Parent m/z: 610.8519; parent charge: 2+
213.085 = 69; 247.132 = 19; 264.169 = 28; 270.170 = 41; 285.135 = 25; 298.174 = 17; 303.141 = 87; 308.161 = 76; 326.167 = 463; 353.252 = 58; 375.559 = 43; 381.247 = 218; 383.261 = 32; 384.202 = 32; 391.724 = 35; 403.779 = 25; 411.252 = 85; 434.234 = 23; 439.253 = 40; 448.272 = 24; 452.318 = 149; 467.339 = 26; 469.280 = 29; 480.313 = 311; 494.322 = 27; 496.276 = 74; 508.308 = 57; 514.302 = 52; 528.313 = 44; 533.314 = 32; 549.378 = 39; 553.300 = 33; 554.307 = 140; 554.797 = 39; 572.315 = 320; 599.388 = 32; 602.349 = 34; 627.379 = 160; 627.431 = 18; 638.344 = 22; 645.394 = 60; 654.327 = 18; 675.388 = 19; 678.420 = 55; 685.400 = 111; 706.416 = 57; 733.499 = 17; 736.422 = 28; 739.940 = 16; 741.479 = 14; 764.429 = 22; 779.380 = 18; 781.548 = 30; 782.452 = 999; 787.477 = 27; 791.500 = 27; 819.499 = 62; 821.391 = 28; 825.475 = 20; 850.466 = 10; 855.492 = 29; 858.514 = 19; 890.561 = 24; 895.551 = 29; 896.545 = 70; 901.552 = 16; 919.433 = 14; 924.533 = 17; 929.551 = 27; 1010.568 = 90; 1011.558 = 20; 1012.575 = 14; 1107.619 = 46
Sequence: DIPLLPGSPRR (very weak, 25%)
Precursor neutral mass: 1219.689 Da
Annotation: a3 at 298.174; b3-H2O at 308.161; b3 at 326.167; int(LLPG) at 381.247; y3-NH3 at 411.252; b4 at 439.253; y8²⁺ at 448.272; y5-H2O at 554.307; y5 at 572.315; prec-NH3²⁺ at 602.349; b7 at 706.416; y7 at 782.452; y8 at 895.551

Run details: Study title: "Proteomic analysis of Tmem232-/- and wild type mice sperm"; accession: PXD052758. Sample species: Mus musculus. The sample: material: sperm from caudal epididymis; time: 8 weeks old; multiplexed genotypes: Tmem232 knockout and wild type. Protein digestion was performed with trypsin. Instrument of acquisition: timsTOF Pro. Fragments with a clear isotope pattern were recalculated as singly charged ions.